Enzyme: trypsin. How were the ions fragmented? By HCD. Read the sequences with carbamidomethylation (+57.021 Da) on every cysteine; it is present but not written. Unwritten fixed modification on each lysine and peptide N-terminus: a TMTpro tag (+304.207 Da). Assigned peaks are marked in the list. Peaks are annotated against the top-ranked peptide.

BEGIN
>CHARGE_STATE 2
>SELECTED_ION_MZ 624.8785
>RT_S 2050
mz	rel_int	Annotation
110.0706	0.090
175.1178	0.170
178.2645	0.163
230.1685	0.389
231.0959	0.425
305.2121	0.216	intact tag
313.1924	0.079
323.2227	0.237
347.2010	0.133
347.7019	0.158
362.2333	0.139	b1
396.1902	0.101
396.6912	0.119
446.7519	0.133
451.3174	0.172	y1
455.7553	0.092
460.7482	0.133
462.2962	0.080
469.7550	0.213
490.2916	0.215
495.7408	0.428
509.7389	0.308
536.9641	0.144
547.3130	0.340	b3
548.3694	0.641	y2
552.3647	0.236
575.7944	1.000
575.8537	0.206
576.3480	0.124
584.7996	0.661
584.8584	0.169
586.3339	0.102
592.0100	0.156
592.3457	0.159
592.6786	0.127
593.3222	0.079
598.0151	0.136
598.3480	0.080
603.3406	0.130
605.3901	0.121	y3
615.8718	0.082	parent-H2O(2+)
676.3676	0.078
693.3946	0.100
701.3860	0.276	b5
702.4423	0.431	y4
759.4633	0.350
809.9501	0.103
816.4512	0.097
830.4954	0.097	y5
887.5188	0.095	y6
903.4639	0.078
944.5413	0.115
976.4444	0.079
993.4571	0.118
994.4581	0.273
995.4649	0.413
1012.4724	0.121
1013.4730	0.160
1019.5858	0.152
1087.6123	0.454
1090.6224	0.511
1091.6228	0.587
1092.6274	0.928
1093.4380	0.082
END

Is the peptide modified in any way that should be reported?
No, none.

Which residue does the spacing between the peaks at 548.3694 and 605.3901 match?
A difference of 57.0207 is observed; it matches glycine (G), residue mass 57.0215.

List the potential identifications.
GGQPGPK
Confidence in the match: secure, 99%
Also possible: nothing close